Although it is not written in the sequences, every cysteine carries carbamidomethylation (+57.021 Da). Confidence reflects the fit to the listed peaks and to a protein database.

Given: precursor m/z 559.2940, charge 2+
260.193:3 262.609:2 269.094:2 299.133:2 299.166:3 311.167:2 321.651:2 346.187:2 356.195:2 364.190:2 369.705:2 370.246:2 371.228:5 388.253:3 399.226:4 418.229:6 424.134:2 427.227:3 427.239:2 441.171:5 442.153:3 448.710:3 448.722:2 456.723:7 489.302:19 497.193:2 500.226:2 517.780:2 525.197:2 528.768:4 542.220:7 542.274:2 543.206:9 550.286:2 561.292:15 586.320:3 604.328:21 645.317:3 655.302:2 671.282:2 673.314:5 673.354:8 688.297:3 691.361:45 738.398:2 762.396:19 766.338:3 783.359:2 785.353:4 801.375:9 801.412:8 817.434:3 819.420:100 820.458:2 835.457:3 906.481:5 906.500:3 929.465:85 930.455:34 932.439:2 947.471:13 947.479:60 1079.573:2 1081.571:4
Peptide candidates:
  AVQGASDTQLK [high]
Modifications: none
Molecular formula: C46H80N14O18
Monoisotopic mass: 1116.5775 Da
Precursor mass error: -3.6 ppm
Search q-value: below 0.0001
Observed mass: 1116.573 Da
Peaks accounted for: 819.420 y8, 929.465 y9-H2O, 947.479 y9, 691.361 y6, 930.455 y9-NH3, 604.328 y5, 489.302 y4, 762.396 y7, 673.354 y6-H2O, 801.412 y8-H2O, 371.228 y3-NH3, 299.166 b3, 260.193 y2, 586.320 y5-H2O, 427.227 b5, 388.253 y3, 550.286 prec-H2O++, 346.187 y6++, 370.246 y3-H2O, 356.195 b4

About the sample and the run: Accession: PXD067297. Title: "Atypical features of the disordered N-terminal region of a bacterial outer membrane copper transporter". The sample under study is from Caulobacter vibrioides NA1000. Recorded for this sample: strain: NA1000; medium: PYE. Digestion was done with trypsin. Data acquired on timsTOF Pro.